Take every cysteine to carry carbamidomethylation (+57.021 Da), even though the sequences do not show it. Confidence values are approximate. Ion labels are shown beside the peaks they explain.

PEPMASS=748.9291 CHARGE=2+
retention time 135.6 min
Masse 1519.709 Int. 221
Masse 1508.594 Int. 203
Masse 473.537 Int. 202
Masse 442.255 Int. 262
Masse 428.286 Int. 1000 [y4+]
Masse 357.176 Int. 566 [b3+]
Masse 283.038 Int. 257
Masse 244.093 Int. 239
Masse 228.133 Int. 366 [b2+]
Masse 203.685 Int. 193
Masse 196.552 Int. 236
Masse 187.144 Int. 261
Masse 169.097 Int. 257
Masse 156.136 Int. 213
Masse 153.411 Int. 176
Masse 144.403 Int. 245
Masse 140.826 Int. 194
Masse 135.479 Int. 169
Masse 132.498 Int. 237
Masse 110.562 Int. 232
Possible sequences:
- LNEILQNMLPALK | 90%
PTMs: none
Elemental formula: C67H117N17O19S
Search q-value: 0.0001
Residues whose order the peaks leave open: L1-N2, I4-L9, P10-K13

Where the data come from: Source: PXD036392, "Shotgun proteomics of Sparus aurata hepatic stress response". The sample was sourced from Sparus aurata. Sample details: material: liver; trial: net handling; time: 45 days. The digest was prepared with trypsin. Tandem mass spectra were obtained on Q Exactive.